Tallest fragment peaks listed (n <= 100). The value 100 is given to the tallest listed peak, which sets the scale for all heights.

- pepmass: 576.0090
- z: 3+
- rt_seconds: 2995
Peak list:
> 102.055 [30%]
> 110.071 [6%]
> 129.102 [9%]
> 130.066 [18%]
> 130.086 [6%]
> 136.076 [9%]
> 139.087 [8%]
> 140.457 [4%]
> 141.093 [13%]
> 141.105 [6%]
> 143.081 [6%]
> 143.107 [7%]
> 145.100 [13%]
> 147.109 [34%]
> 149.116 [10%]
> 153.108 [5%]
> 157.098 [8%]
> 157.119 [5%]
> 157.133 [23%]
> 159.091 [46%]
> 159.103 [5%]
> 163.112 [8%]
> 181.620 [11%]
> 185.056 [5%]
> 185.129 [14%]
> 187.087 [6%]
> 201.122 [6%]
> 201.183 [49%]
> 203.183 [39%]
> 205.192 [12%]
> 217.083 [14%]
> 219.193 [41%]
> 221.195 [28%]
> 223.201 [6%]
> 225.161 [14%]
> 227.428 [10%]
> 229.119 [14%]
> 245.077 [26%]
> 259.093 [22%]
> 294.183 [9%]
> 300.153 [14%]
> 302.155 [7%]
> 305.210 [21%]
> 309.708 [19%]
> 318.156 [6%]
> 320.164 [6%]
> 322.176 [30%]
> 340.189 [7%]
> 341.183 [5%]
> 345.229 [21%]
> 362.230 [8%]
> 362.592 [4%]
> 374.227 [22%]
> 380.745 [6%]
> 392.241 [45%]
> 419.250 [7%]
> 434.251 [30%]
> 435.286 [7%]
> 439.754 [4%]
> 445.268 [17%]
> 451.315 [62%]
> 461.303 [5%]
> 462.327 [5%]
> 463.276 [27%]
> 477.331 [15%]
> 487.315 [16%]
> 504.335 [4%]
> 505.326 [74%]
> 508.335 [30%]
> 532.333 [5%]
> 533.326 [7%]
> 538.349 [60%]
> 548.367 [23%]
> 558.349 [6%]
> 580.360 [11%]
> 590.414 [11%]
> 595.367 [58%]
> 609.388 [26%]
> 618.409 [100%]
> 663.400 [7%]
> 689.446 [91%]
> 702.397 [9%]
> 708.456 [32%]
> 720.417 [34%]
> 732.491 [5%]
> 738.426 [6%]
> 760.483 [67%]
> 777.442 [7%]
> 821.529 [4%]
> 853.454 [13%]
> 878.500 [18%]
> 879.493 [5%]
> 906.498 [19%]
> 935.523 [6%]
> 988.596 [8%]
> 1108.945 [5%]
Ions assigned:
* 451.315 = y1
* 538.349 = y2
* 609.388 = y3
* 738.426 = y4
* 853.454 = y5
* 392.241 = b1
* 505.326 = b2
* 618.409 = b3
* 689.446 = b4
* 760.483 = b5
* 988.596 = b7
* 720.417 = y4-H2O
* 487.315 = b2-H2O
* 477.331 = a2
* 590.414 = a3
* 732.491 = a5
* 300.153 = internal AID
* 102.055 = immonium E
* 305.210 = whole tag
First choice: (+304.21)-SILAAIDEASK(+304.21) (confident, 99%)
Precursor error: -4.7 ppm; Explained intensity: 39%; Bond coverage: 10 of 10; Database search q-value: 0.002; Order not fixed by the main ion series: none

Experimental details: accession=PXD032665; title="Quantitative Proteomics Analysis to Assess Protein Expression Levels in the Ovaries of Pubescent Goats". The sample was taken from Capra hircus. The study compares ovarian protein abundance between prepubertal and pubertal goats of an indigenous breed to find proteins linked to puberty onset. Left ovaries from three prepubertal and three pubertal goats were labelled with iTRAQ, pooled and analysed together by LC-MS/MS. Sample details: strain: Anhui white goat; material: ovary; itraq mix: prepubertal and pubertal ovaries. Digestion: trypsin. Which instrument? Q Exactive HF.